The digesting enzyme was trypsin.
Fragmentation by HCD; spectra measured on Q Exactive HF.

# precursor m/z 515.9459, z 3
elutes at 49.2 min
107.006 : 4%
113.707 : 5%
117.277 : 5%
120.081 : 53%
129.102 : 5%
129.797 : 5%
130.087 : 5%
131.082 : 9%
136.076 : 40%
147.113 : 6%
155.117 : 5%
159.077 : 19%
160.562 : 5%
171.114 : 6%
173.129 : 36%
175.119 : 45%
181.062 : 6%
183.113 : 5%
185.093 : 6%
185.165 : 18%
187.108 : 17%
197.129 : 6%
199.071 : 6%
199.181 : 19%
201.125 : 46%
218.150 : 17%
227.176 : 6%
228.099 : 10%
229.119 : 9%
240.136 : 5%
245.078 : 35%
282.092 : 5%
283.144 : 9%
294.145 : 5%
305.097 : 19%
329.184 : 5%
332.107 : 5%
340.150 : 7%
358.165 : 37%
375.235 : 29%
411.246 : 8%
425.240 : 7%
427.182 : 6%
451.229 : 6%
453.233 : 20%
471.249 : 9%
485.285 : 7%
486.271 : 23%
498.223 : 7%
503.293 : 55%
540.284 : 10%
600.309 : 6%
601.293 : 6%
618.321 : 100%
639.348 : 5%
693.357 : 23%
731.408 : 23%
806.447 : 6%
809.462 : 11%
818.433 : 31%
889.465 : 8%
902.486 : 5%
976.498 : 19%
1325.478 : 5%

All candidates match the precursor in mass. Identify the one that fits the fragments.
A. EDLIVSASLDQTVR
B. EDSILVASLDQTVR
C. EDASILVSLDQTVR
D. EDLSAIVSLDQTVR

A = EDLIVSASLDQTVR. Matched b and y ions per candidate: 11 for A, 9 for B, 7 for C and 8 for D.

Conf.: very high, 99%
Interpreted peaks: 175.119 -> y1; 375.235 -> y3; 503.293 -> y4; 618.321 -> y5; 731.408 -> y6; 818.433 -> y7; 889.465 -> y8; 976.498 -> y9; 245.078 -> b2; 358.165 -> b3; 471.249 -> b4; 485.285 -> y4-H2O; 486.271 -> y4-NH3; 600.309 -> y5-H2O; 601.293 -> y5-NH3; 340.150 -> b3-H2O; 453.233 -> b4-H2O; 639.348 -> b6-H2O; 131.082 -> internal-SA-CO; 159.077 -> internal-SA; 173.129 -> internal-SL-CO; 183.113 -> internal-SL-H2O; 187.108 -> internal-VS; 199.181 -> internal-LI-CO; 201.125 -> internal-SL; 227.176 -> internal-LI; 229.119 -> internal-DL; 329.184 -> internal-QTV